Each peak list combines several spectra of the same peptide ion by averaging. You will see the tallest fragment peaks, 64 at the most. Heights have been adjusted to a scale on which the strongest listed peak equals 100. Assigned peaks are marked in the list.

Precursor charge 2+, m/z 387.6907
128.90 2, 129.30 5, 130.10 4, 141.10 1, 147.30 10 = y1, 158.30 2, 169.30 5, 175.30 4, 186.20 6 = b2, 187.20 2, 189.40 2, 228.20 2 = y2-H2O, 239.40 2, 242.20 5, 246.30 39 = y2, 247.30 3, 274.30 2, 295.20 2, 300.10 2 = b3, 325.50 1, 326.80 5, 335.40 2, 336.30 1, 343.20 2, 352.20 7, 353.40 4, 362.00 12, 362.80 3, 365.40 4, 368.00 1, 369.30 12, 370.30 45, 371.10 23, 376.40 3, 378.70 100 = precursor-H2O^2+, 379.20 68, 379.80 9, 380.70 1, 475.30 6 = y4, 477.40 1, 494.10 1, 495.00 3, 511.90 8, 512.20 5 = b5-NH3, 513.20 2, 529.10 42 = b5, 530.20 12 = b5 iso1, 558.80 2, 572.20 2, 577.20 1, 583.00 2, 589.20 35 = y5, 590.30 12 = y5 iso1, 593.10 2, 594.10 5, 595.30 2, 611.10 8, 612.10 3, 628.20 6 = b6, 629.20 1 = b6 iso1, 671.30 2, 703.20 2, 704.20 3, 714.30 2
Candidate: ANNNDVK [fairly confident, 95%]
Molecular formula: C30H51N11O13 | Calculated monoisotopic mass: 773.3668 Da | Share of listed intensity explained: 49% | Cleavages seen: 4 of 6 | From protein: Glutamine-binding periplasmic protein (glnH, P0AEQ3) | Order not fixed by the main ion series: A1-N2, N4-D5

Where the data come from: Biological source: Escherichia coli. Fragmentation type: CID. Fragment m/z values are accurate only to about 0.5.